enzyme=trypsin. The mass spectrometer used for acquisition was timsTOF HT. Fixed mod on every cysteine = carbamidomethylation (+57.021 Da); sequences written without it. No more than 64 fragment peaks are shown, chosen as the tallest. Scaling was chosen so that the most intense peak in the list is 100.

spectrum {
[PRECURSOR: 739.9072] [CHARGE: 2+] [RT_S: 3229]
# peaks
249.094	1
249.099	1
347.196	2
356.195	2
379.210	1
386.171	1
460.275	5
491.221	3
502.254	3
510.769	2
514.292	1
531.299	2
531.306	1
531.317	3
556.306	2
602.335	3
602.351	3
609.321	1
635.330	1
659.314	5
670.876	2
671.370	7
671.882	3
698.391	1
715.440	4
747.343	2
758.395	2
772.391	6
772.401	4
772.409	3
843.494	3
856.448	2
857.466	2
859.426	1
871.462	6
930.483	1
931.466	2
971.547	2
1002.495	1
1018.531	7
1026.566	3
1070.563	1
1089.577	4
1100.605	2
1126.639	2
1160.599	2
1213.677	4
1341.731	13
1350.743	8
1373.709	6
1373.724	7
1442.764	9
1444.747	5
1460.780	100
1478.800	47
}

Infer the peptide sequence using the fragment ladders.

The 2+ precursor ion, m/z 739.9072, has neutral mass 1477.800 Da.

Series: y; read from: C-terminus; start: water plus a proton (19.018):
y? 347.196: +328.178 = a gap, left open
y? 460.275: +113.079 = L/I
y? 531.317: +71.042 = A
y? 602.351: +71.034 = A
y? 715.440: +113.089 = L/I
y? 843.494: +128.054 = Q
y? 971.547: +128.053 = Q
y? 1100.605: +129.058 = E
y? 1213.677: +113.072 = L/I
y? 1350.743: +137.066 = H
Step from the last y ion to MH+: 128.06 = Q

Putting the steps together: QHLEQQLAAL<gap 328.178>. This is not a full sequence. L stands for leucine or isoleucine, which have the same mass.

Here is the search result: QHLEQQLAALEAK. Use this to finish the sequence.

EAK weighs 328.175, for the gap of 328.178.
Calculated mass 1477.789 Da; observed 1477.800 Da.

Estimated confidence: 99%
Ion assignments:
347.20: y3
460.28: y4
531.32: y5
602.35: y6
715.44: y7
843.49: y8
971.55: y9
1100.61: y10
1213.68: y11
1350.74: y12
379.21: b3
514.29: y5-17
249.10: b2-17
491.22: b4-17
747.34: b6-17
859.43: b7-18
930.48: b8-18
931.47: b8-17
1002.50: b9-17
1478.80: precursor